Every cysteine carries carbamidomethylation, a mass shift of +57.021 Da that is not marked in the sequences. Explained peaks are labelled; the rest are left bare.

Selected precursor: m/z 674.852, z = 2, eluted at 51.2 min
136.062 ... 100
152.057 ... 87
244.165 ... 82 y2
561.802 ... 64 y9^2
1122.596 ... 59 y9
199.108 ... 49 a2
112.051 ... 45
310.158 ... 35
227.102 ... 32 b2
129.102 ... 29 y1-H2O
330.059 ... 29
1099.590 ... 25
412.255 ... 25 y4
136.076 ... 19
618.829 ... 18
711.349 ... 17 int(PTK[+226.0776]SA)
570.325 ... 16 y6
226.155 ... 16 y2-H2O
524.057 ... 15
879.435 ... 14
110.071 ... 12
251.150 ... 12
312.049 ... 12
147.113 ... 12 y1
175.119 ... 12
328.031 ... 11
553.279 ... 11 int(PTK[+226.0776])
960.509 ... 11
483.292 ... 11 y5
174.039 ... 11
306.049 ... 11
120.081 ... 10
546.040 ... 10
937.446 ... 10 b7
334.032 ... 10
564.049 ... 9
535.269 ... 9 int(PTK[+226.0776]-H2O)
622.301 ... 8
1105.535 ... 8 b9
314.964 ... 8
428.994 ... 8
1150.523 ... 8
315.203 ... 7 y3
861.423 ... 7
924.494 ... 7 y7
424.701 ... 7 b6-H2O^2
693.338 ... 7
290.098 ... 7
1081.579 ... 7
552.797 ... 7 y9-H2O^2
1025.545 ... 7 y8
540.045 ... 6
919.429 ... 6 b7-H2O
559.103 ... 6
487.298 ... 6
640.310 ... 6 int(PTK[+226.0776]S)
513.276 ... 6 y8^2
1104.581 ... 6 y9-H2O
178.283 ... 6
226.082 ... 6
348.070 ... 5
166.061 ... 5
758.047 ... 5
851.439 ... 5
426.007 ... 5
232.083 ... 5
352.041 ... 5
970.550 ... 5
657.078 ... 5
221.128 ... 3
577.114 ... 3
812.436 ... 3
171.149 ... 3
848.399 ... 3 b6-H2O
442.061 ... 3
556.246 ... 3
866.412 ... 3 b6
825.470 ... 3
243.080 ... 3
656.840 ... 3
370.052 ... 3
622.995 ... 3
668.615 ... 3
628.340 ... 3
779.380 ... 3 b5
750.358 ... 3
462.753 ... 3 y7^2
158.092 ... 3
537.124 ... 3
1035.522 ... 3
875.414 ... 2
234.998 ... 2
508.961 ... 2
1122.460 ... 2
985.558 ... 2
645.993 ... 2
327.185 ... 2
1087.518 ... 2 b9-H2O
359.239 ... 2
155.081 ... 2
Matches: {"PEPTK[+226.0776]SAPAPK": "probable"}
Modified residues: biotinylation on K5 | Calculated monoisotopic mass: 1347.6857 Da | Cleavages seen: 9 of 10 | From protein: Histone H2B type 1-M (H2bc14, P10854) | Location: 2-12 | Protein's organism: Mus musculus

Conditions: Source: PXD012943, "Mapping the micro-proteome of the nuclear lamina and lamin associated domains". The specimen is from Mus musculus. The protease here was trypsin. Instrument used: LTQ Orbitrap. Fragmentation used: HCD.